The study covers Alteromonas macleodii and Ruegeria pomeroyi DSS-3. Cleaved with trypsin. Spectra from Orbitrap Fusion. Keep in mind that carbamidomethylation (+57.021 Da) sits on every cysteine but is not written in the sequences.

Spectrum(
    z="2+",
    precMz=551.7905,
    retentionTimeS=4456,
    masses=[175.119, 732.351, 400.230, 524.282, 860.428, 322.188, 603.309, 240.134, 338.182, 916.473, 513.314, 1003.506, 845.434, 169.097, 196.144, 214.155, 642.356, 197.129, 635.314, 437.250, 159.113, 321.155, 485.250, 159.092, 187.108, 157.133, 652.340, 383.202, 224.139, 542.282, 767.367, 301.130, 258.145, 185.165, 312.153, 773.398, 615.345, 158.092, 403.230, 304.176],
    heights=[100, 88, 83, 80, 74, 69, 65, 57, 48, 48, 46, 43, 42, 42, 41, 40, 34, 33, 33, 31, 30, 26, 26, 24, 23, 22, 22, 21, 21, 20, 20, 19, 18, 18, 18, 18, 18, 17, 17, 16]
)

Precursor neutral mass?
It is 1101.566 Da, since (m/z − 1.00728) × 2 gives that value.

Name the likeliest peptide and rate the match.
- VSALEAELDR 99%

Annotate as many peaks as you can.
y1 175.119, y3 403.230, y5 603.309, y6 732.351, y7 845.434, y8 916.473, y9 1003.506, b2 187.108, b3 258.145, y1-NH3 158.092, b2-H2O 169.097, b3-H2O 240.134, a2 159.113
Probably mixed in: QLSMELPAGR/2 at m/z 551.29, with y4 400.230, y5 513.314, y6 642.356, y7 773.398, y8 860.428